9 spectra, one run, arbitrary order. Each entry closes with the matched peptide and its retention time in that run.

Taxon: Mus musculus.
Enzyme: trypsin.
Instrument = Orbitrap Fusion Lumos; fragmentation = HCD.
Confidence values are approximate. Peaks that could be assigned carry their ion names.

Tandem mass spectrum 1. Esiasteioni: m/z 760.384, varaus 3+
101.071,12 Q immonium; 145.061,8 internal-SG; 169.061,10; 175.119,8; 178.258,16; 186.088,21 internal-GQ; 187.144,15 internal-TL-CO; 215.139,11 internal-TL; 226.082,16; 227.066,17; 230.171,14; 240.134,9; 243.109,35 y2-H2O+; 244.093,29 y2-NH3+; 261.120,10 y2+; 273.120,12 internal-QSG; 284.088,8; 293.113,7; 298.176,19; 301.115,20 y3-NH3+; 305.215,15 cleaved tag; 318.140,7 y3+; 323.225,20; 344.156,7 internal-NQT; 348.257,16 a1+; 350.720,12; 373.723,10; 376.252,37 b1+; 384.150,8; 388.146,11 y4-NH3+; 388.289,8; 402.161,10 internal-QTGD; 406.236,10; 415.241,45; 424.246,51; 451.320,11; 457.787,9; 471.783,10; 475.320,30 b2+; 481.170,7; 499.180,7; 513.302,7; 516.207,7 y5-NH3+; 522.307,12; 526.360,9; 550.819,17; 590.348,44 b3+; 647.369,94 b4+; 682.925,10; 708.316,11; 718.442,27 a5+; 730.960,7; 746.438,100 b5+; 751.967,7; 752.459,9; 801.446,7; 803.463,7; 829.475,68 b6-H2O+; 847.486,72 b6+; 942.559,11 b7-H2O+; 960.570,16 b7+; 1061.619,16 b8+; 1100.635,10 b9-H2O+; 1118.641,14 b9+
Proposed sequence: (tmtpro)-AVDGVTLTGINQTGDQSGQN (almost certain)
tR = 58.7 min

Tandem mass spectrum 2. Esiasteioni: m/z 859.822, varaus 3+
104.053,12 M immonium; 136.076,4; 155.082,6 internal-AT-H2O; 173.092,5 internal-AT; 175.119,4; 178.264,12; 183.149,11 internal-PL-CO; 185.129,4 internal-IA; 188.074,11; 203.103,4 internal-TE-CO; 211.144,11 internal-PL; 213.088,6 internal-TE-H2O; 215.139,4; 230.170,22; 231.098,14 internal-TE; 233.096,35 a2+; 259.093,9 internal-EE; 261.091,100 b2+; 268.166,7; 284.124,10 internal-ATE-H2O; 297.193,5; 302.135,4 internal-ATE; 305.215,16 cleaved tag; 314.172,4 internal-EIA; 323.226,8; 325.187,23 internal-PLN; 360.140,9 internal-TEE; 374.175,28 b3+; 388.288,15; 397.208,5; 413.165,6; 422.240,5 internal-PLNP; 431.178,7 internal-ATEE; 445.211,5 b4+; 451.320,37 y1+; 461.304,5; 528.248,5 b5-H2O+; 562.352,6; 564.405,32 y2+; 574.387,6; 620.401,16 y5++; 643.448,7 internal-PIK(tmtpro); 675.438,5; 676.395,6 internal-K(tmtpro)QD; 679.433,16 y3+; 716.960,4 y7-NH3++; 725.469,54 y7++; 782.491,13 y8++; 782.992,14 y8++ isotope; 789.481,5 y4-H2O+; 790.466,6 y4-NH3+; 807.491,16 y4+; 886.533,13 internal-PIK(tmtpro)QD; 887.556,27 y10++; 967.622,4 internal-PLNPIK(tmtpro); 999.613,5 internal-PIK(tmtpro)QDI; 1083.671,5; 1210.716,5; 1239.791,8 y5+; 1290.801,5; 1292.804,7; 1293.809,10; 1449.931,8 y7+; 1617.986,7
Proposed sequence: MEIATEEPLNPIK(tmtpro)QDIK(tmtpro) (almost certain)
tR = 65.5 min

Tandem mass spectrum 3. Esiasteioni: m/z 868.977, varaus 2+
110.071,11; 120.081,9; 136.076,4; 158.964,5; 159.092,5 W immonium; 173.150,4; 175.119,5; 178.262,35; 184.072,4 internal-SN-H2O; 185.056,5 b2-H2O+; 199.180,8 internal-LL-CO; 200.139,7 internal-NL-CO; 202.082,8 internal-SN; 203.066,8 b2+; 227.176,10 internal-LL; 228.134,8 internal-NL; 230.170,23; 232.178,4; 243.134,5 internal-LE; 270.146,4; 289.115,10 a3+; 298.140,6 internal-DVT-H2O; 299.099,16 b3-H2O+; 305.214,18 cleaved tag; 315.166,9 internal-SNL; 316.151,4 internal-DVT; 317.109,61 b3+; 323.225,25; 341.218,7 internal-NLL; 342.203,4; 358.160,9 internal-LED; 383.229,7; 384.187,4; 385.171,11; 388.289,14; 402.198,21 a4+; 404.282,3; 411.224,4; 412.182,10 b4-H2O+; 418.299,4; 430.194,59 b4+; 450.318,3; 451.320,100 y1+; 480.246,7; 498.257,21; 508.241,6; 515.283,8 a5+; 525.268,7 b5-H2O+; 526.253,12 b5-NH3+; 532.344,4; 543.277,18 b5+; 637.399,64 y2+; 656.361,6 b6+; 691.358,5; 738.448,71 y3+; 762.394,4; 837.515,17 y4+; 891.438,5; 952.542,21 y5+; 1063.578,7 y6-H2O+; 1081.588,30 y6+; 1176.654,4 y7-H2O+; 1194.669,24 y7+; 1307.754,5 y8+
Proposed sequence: DSNLLLEDVTWK(tmtpro) (almost certain)
tR = 85.7 min

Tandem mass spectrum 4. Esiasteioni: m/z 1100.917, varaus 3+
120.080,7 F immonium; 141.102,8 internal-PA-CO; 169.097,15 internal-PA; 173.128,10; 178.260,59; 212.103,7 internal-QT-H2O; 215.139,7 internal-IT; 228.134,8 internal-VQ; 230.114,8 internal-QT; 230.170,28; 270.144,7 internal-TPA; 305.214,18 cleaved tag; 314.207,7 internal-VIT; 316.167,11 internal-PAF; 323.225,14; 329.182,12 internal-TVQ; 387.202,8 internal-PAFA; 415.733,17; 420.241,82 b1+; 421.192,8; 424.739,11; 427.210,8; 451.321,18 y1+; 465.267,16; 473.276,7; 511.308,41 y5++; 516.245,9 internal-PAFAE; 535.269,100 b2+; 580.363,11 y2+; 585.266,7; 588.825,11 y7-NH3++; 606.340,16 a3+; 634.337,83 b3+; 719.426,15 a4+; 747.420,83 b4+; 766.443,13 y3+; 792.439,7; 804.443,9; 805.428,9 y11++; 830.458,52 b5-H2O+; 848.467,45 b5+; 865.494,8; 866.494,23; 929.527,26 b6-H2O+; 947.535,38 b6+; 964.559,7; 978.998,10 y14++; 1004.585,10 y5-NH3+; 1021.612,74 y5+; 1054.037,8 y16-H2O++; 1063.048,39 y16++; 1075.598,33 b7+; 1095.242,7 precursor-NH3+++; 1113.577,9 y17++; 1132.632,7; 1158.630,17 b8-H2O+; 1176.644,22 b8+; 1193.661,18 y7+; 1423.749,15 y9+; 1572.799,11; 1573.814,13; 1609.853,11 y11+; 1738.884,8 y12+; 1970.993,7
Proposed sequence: (tmtpro)-N(deam)DVITVQTPAFAESVTEGDVRWEK(tmtpro) (almost certain)
tR = 83.0 min

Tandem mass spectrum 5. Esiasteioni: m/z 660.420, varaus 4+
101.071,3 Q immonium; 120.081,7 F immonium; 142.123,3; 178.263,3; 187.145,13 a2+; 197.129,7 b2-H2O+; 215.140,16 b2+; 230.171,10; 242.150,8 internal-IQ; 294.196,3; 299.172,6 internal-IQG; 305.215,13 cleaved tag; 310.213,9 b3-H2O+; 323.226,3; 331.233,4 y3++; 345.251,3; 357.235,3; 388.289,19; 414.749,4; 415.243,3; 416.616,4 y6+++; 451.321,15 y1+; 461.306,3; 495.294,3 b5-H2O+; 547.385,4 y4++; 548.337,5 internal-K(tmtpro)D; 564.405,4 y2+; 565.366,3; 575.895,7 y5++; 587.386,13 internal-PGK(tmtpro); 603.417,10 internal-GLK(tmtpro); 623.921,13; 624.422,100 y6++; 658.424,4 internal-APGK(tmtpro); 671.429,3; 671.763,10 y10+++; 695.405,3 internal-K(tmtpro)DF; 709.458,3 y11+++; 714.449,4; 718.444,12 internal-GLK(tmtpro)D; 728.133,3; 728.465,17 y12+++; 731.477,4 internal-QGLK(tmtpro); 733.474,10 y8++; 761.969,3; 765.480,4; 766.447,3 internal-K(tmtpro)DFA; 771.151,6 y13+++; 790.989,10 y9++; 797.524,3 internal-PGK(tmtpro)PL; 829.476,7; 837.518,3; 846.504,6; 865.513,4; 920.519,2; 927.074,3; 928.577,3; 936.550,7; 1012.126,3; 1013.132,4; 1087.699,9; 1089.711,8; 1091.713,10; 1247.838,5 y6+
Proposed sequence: LTIQGLK(tmtpro)DFAPGK(tmtpro)PLK(tmtpro) (almost certain)
tR = 70.9 min

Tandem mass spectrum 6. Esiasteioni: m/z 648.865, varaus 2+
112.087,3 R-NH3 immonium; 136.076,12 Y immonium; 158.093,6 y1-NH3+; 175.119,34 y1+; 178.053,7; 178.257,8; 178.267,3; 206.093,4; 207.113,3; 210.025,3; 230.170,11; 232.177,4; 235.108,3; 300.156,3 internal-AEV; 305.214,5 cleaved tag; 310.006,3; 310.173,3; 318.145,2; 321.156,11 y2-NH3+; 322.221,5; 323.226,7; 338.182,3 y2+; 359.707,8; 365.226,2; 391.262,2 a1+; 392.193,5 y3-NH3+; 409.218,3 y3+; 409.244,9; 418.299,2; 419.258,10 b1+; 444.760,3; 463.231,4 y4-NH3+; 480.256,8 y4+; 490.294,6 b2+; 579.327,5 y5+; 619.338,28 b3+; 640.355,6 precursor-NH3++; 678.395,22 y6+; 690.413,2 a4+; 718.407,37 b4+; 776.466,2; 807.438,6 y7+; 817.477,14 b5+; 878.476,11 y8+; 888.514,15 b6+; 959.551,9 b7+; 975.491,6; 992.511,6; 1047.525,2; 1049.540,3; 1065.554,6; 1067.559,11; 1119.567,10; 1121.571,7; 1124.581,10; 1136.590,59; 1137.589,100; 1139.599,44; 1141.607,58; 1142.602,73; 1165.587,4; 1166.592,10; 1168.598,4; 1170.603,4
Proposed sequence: (tmtpro)-NAEVVAAYR (almost certain)
tR = 29.6 min

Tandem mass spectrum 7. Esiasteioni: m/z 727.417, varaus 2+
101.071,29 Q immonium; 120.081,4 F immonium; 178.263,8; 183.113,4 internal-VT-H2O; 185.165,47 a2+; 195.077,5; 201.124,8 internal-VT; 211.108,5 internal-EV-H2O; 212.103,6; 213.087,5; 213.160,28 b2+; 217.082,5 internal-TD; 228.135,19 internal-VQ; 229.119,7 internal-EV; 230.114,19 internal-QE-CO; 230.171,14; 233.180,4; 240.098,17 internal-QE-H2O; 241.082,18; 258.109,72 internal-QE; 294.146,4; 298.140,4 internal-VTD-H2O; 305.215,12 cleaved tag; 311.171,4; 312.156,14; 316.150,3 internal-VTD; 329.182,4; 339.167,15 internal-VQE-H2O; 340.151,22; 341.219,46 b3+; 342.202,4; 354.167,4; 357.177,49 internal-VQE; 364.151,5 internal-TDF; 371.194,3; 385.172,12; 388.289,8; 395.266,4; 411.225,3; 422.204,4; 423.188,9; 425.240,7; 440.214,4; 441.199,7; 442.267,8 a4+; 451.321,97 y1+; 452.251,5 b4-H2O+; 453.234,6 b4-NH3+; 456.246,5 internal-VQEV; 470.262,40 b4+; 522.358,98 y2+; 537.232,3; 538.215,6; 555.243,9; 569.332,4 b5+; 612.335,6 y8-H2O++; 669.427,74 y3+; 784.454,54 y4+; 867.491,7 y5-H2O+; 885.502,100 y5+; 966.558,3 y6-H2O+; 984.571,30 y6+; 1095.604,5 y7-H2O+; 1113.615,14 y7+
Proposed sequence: LVQEVTDFAK(tmtpro) (almost certain)
tR = 49.4 min

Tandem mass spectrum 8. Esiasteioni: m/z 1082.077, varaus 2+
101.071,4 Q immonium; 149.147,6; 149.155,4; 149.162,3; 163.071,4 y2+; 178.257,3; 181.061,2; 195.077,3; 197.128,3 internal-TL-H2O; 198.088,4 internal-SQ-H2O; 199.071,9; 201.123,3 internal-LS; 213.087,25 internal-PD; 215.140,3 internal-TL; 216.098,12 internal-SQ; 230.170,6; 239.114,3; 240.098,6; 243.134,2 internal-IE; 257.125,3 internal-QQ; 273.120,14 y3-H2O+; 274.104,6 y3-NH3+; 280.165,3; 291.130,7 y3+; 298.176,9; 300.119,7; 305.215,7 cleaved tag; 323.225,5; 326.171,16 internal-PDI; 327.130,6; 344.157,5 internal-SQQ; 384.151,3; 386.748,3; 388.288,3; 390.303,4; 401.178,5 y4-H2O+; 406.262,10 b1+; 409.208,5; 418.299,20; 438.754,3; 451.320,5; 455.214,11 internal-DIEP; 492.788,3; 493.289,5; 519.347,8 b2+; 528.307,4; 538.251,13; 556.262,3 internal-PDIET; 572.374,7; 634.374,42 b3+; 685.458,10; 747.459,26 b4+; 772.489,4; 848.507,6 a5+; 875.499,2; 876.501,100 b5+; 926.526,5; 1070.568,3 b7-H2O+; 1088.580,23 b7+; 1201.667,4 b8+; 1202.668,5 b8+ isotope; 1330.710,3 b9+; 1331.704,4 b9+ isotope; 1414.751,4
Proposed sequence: (tmtpro)-TIDIEPDIETLLSQQSG (almost certain)
tR = 107.5 min

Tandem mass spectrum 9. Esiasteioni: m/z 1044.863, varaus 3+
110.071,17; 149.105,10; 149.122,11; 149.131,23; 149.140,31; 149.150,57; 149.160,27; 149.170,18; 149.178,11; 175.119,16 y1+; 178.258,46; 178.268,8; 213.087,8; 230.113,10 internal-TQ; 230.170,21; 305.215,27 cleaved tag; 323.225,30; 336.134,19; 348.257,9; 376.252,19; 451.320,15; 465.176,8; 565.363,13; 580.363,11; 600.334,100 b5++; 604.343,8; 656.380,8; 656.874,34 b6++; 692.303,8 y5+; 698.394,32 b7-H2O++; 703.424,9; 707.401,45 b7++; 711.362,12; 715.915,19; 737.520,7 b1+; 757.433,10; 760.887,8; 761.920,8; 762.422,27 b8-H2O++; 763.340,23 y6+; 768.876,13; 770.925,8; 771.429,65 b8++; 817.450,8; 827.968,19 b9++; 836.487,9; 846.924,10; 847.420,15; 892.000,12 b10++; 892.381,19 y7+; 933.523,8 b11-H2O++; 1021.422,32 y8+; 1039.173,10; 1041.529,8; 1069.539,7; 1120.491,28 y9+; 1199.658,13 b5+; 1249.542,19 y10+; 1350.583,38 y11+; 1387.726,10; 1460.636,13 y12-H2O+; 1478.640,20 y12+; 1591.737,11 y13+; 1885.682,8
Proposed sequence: (tmtpro)-K(tmtpro)MESDLTQLQTEVEEAVQ(deam)EC(cam)R (highly likely)
tR = 102.0 min